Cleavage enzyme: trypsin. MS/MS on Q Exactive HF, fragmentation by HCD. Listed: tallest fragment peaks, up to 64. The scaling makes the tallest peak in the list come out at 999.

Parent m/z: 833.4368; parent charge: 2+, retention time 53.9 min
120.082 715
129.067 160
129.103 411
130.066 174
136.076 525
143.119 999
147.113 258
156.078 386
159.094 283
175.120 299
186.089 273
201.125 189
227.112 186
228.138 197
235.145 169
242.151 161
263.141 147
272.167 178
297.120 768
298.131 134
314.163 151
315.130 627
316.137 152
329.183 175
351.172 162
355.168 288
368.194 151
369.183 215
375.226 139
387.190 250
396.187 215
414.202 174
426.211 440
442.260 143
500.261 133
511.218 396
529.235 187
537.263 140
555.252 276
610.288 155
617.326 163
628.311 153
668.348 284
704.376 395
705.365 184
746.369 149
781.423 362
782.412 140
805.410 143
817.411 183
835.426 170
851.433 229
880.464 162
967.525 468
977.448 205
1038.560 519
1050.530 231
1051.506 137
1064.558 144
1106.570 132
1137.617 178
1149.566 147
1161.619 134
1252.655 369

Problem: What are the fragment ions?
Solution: 156.078 is y1, 227.112 is y2, 355.168 is y4, 426.211 is y5, 555.252 is y6, 668.348 is y7, 781.423 is y8, 967.525 is y10, 1038.560 is y11, 1137.617 is y12, 1252.655 is y13, 315.130 is b3, 414.202 is b4, 529.235 is b5, 297.120 is b3-H2O, 396.187 is b4-H2O, 511.218 is b5-H2O, 610.288 is b6-H2O

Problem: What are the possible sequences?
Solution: EGQVDVASVLLEAGAAH (99%)

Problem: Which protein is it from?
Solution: Ankyrin-2 (ANK2, Q01484), residues 540 to 556.

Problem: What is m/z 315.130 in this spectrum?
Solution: At m/z 315.130 the ion is b3, which denotes the first 3 residues (EGQ), charge 1+.

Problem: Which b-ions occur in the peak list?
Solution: b3, b4 and b5.